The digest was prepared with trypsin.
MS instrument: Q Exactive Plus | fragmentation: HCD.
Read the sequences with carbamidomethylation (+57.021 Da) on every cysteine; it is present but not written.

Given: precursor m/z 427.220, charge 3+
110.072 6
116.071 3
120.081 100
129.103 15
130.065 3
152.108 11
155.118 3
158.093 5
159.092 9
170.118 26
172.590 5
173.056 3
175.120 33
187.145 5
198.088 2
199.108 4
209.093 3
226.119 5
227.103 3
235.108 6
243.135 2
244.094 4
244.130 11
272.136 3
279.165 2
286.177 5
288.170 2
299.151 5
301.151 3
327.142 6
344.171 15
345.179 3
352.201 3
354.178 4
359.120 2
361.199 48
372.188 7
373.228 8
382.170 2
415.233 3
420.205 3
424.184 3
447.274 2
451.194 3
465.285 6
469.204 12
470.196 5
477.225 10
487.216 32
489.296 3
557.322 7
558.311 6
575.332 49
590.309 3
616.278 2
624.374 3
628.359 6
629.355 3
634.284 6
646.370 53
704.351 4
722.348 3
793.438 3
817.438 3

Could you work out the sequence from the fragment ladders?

The precursor ion (m/z 427.220, charge 3+) has a neutral mass of 1278.638 Da.

From the C-terminus, the y series, with water plus one proton (19.018) as its origin:
y1 175.120: +156.102 = R
y2 361.199: +186.079 = W
y? 575.332: +214.133 = a gap that may be L/I + T (this step gives no order)
y? 646.370: +71.038 = A
y? 793.438: +147.068 = F
Interval from the last y ion to the full peptide (MH+): 486.21 = an unresolved gap

The b ions, taken from the N-terminus, build up from a proton (1.007):
b2 244.130: +243.123 = a gap that may be D + K, or R + S (this step gives no order)
b3 301.151: +57.021 = G
b4 372.188: +71.037 = A
b5 487.216: +115.028 = D
b6 634.284: +147.068 = F

Putting the steps together: <gap 243.123>GADFA<gap 214.133>WR. This is not a full sequence.

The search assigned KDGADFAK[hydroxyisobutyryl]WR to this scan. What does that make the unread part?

KD accounts for the 243.123 gap (calc. 243.122).
K[hydroxyisobutyryl] accounts for the 214.133 gap (calc. 214.132).
Peptide mass: 1278.636 Da (calculated).

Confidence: very likely
What each peak is: imm. F (120.081), y4 (646.370), y3 (575.332), y2 (361.199), y1 (175.120), b5 (487.216), y2-NH3 (344.171), b5-H2O (469.204), b2 (244.130), imm. W (159.092), b4 (372.188), y3-H2O (557.322), b5-H2O²⁺ (235.108), b6 (634.284), y3-NH3 (558.311), y4-H2O (628.359), b2-H2O (226.119), int. AK[hydroxyisobutyryl] (286.177), y1-NH3 (158.093), y2-NH3²⁺ (172.590), b4-H2O (354.178), int. DGA (244.094), int. DG (173.056), b3 (301.151), y5 (793.438), b2-NH3 (227.103), int. DGAD (359.120), y3²⁺ (288.170), b6-H2O (616.278)